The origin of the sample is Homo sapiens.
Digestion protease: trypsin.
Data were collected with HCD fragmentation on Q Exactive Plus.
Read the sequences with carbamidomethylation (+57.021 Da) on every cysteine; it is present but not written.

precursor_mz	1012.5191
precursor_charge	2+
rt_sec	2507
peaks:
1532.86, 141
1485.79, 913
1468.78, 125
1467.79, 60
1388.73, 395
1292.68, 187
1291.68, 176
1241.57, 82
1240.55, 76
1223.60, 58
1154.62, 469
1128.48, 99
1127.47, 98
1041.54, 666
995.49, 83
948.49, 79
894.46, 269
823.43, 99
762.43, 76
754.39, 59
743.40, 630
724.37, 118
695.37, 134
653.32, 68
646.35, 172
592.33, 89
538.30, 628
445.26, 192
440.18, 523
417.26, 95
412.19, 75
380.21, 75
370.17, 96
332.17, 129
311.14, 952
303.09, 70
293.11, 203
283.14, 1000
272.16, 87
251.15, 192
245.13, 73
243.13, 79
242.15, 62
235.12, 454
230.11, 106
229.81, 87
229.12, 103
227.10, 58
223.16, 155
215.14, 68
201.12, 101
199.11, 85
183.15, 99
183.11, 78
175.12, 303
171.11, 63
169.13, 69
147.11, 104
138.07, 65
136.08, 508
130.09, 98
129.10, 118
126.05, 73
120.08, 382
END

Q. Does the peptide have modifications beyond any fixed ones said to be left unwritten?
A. The answer is no.

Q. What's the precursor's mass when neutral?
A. 2023.024 Da, calculated as (m/z − 1.00728) × 2.

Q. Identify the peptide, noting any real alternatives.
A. FYEVPPHLFAVADTVYR, probability 0.99

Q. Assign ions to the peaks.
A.
| m/z | ion |
|---|---|
| 120.08 | imm(F) |
| 136.08 | imm(Y) |
| 171.11 | int(AV) |
| 175.12 | y1 |
| 183.11 | int(TV-H2O) |
| 201.12 | int(TV) |
| 223.16 | int(HL-CO) |
| 229.12 | int(EV) |
| 235.12 | int(PH) |
| 242.15 | int(AVA) |
| 251.15 | int(HL) |
| 283.14 | a2 |
| 293.11 | int(YE) |
| 311.14 | b2 |
| 332.17 | int(PPH) |
| 412.19 | a3 |
| 440.18 | b3 |
| 445.26 | int(PPHL) |
| 538.30 | y4 |
| 646.35 | y11 2+ |
| 653.32 | y5 |
| 724.37 | y6 |
| 743.40 | y13 2+ |
| 823.43 | y7 |
| 894.46 | y8 |
| 1041.54 | y9 |
| 1154.62 | y10 |
| 1291.68 | y11 |
| 1292.68 | y11 13C |
| 1388.73 | y12 |
| 1467.79 | y13-H2O |
| 1485.79 | y13 |

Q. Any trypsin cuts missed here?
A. None were missed.

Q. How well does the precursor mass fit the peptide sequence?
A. Theoretical m/z 1012.5175; mass error +1.6 ppm.

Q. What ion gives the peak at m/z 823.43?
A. m/z 823.43 = y7; the last 7 residues (VADTVYR), charge 1+.

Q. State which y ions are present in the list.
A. y1, y4, y5, y6, y7, y8, y9, y10, y11, y12 and y13.